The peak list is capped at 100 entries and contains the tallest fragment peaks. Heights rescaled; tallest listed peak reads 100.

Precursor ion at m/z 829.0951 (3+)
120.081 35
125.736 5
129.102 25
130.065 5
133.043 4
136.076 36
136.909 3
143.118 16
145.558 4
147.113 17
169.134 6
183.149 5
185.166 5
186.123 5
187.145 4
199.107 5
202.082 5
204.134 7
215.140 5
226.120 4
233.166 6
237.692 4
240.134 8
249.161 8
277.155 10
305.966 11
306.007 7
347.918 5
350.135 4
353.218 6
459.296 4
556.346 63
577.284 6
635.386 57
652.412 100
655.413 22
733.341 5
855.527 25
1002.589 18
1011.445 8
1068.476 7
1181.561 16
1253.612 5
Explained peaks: y1 +K = 147.113, y2 +G = 204.134, y5 +AAL = 459.296, y6 +P = 556.346, y7 +V = 655.413, y9 +SI = 855.527, y10 +F = 1002.589, b8 = 1011.445, b9 +G = 1068.476, b10 +I = 1181.561, y1-H2O = 129.102, y2-H2O = 186.123, b13-H2O 2+ = 733.341, a1 = 143.118, internal-SN = 202.082, internal-PAA = 240.134, internal-PAAL = 353.218, Imm-F = 120.081, Imm-Y = 136.076
Suggested sequence: (cam)-LPYEHAQDGISNTFSIVPAALGK (0.15); LPYEH(cam)AQDGISNTFSIVPAALGK (0.15)
The doubt is over which residue is modified.

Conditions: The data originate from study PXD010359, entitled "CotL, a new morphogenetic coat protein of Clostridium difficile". Sampled organism(s): Clostridioides difficile 630. Conditions of this sample: strain: 630; material: spores; extract: total spore proteins, urea 8 M. Proteins were subjected to digestion with trypsin. Mass spectrometer Q Exactive HF, fragmentation HCD.